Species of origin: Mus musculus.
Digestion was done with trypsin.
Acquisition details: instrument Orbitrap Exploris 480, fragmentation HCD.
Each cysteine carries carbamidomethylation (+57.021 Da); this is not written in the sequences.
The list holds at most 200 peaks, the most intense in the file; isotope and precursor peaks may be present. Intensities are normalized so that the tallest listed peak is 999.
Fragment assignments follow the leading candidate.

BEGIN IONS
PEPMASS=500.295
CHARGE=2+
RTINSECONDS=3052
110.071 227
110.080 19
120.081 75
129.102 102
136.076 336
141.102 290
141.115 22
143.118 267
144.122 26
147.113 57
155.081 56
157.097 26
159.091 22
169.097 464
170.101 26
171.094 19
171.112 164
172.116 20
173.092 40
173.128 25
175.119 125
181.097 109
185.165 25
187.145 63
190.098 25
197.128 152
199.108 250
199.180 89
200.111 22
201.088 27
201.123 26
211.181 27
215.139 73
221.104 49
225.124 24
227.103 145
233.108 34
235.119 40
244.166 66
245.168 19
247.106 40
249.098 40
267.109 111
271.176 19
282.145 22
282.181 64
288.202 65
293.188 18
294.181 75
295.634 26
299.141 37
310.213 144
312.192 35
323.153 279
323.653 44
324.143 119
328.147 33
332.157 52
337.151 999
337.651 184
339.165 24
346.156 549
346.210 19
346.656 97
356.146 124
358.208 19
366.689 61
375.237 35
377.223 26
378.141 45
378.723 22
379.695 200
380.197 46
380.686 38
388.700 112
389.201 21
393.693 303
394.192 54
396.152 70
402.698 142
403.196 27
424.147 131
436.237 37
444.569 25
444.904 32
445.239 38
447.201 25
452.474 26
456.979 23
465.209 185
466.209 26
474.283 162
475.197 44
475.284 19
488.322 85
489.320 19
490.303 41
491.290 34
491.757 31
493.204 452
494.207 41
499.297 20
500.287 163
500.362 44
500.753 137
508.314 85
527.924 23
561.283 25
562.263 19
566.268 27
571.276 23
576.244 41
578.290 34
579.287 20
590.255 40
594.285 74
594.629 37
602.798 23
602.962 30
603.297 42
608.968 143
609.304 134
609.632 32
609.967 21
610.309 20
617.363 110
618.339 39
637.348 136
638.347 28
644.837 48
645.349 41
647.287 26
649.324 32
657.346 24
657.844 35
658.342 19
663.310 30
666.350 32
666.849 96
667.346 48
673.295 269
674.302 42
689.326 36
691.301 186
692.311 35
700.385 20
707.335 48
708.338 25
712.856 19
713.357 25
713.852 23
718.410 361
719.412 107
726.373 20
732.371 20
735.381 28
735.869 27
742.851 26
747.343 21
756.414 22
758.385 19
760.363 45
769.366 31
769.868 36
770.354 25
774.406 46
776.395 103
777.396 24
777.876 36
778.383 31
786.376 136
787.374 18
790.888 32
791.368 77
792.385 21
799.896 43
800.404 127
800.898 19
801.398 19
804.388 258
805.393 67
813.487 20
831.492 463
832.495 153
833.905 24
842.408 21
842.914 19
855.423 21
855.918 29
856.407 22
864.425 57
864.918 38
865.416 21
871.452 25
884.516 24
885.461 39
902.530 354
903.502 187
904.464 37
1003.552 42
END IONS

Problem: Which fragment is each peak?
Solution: y1 +R = 175.119, y2 +L = 288.202, y3 +S = 375.237, y4 +L = 488.322, y5 +E = 617.363, y6 +T = 718.410, y7 +L = 831.492, y8 +A = 902.530, b2 +PA = 169.097, b3 +L = 282.181, y2-NH3 = 271.176, y3-NH3 = 358.208, y7-H2O = 813.487, y8-H2O = 884.516, a2 = 141.102, parent-H2O^2 = 491.290, b2 iso1 = 170.101, y6 iso1 = 719.412, y7 iso1 = 832.495

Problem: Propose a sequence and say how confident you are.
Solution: PALTELSLR
How sure: high, 99%
Other candidates: none

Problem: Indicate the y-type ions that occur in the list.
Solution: y1, y2, y3, y4, y5, y6, y7 and y8.